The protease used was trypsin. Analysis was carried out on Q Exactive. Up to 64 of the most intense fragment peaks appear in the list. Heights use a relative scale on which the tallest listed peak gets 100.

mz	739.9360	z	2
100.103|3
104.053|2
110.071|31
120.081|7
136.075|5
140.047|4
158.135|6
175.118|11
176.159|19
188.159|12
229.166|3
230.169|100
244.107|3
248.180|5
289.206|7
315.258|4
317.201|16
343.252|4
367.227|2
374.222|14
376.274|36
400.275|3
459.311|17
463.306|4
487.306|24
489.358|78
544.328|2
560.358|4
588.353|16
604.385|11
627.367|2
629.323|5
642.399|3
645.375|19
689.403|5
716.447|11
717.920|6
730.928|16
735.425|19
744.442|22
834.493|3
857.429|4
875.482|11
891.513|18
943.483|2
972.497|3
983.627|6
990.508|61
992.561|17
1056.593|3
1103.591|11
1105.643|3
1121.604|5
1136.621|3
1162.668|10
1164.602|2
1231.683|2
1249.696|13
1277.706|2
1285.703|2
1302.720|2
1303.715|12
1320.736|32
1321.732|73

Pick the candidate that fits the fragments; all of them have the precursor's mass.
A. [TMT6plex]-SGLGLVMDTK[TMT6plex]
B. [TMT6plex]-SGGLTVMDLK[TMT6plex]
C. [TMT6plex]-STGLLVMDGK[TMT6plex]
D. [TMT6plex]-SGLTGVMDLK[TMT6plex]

(D)
The matched b and y ions number 9 for A, 15 for B, 6 for C and 18 for D.

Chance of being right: 99%
Fragment ions:
104.05,imm M
230.17,tag ion
289.21,a1+
317.20,b1+
374.22,b2+
376.27,y1+
459.31,a3+
487.31,b3+
489.36,y2+
560.36,a4+
588.35,b4+
604.39,y3+
627.37,b5-H2O+
645.38,b5+
716.45,a6+
730.93,prec-H2O++
735.43,y4+
744.44,b6+
834.49,y5+
875.48,b7+
891.51,y6+
972.50,b8-H2O+
990.51,b8+
992.56,y7+
1103.59,b9+
1105.64,y8+
1162.67,y9+